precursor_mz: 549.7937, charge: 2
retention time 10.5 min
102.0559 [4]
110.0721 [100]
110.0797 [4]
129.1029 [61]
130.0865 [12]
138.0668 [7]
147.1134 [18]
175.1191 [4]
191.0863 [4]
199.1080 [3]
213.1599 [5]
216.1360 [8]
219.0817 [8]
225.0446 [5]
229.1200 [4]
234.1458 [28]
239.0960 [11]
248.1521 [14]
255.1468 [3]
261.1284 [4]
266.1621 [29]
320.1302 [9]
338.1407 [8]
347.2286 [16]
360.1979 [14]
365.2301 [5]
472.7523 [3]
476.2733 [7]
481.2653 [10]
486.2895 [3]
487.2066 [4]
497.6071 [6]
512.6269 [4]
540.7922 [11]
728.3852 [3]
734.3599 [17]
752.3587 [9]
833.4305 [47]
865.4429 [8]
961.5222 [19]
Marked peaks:
* 147.1134 = y1 +K
* 234.1458 = y2 +S
* 347.2286 = y3 +L
* 476.2733 = y4 +E
* 734.3599 = y6 +EE
* 833.4305 = y7 +V
* 961.5222 = y8 +K
* 481.2653 = y8^2
* 266.1621 = b2 +HK
* 365.2301 = b3 +V
* 752.3587 = b6 +EEE
* 865.4429 = b7 +L
* 129.1029 = y1-H2O
* 130.0865 = y1-NH3
* 216.1360 = y2-H2O
* 472.7523 = y8-NH3^2
* 248.1521 = b2-H2O
* 540.7922 = precursor-H2O^2
* 229.1200 = internal VE
* 487.2066 = internal VEEE
* 102.0559 = imm. E
* 110.0721 = imm. H
Proposed peptide: HKVEEELSK
Match confidence: 0.99
Runners-up: none close
Theoretical neutral mass: 1097.5717 Da; Mass error: +1.1 ppm; Cleavages seen: 7 of 8

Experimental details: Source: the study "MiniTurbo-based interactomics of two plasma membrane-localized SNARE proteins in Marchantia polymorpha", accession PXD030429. The material is from Marchantia polymorpha. Enzyme: trypsin. The peptide ions were fragmented by HCD; the mass spectrometer was Q Exactive.